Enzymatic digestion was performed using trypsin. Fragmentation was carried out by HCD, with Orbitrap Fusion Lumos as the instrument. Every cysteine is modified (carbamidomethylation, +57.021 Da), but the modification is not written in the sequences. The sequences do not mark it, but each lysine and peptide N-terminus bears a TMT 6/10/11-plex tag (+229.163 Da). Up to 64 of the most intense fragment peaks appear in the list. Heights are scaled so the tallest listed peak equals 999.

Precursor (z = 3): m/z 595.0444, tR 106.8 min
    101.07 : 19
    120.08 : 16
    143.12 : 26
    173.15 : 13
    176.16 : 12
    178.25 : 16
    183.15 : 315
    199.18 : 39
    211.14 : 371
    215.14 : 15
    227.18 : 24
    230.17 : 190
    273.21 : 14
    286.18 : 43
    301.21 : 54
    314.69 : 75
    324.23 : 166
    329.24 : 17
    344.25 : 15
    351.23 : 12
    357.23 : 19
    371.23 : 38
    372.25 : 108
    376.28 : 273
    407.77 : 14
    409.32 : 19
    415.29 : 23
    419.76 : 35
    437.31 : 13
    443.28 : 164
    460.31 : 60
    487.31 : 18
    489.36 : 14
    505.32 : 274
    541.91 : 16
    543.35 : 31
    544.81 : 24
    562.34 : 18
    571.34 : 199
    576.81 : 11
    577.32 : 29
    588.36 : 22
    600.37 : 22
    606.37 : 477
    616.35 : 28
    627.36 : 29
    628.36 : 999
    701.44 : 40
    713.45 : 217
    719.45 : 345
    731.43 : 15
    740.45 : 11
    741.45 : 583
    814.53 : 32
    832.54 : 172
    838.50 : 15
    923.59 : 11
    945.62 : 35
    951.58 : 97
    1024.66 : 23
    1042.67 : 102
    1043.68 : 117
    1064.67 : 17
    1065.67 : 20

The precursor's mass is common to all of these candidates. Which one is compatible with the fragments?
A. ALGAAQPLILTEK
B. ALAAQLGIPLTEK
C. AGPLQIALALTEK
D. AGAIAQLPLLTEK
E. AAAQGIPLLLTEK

It's E: AAAQGIPLLLTEK.

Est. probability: 0.99
Annotated peaks: Imm-Q (101.07) | int IP-CO (183.15) | int LL-CO (199.18) | int IP (211.14) | int LT (215.14) | int LL (227.18) | whole tag (230.17) | a1 (273.21) | b1 (301.21) | int IPL (324.23) | a2 (344.25) | y4-H2O++ (351.23) | b2 (372.25) | y1 (376.28) | y5-H2O++ (407.77) | a3 (415.29) | int IPLL (437.31) | b3 (443.28) | y2-H2O (487.31) | y2 (505.32) | a4 (543.35) | b4 (571.34) | y3-H2O (588.36) | a5 (600.37) | y3 (606.37) | b5 (628.36) | y4-H2O (701.44) | a6 (713.45) | y4 (719.45) | b6 (741.45) | y5-H2O (814.53) | y5 (832.54) | b7 (838.50) | a8 (923.59) | y6 (945.62) | b8 (951.58) | y7-H2O (1024.66) | y7 (1042.67) | y7 iso1 (1043.68) | b9 (1064.67) | b9 iso1 (1065.67)